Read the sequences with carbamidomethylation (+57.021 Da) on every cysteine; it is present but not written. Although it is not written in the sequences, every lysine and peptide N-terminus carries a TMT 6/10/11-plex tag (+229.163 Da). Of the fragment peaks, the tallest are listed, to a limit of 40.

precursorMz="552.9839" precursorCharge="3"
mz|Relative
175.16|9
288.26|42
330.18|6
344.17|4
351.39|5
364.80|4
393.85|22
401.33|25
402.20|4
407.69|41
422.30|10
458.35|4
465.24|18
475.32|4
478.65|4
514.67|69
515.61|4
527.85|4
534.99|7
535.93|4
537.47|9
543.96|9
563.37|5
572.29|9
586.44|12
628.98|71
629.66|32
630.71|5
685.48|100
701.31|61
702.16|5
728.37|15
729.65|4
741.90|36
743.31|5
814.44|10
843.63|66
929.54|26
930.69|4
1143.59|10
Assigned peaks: 175.16 y1; 288.26 y2; 351.39 b4++; 364.80 y6++; 401.33 y3; 402.20 y3 M+1; 422.30 y7++; 458.35 b2; 465.24 b6++; 478.65 y8++; 514.67 b7++ or y4; 563.37 b8-H2O++; 572.29 b8++; 586.44 b3; 628.98 b9++; 685.48 b10++; 701.31 b4; 702.16 b4 M+1; 728.37 y6; 741.90 b11++; 814.44 b5; 843.63 y7; 929.54 b6; 930.69 b6 M+1; 1143.59 b8
Matches: {"DLQDIDVDLLIR": 0.99}
PTMs: only the fixed ones
Theoretical neutral mass: 1655.9297 Da
Precursor error: +0.1 ppm
Matched intensity: 80%
Backbone bonds with an ion: 9 of 11
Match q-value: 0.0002
From protein: Ribosome production factor 1 (PAPYR_6219, A0ABQ8UI52)
Taxon: Paratrimastix pyriformis
Neutral mass: 1655.930 Da

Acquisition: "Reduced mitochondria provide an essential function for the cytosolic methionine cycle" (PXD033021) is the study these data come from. The origin of the sample is Paratrimastix pyriformis. The sample: material: cells; tmt channels: differential centrifugation subcellular fractions (LOPIT). Proteolysis: trypsin. MS/MS on Orbitrap Fusion, fragmentation by CID. Fragments were measured at unit resolution, so match them within 0.5 m/z.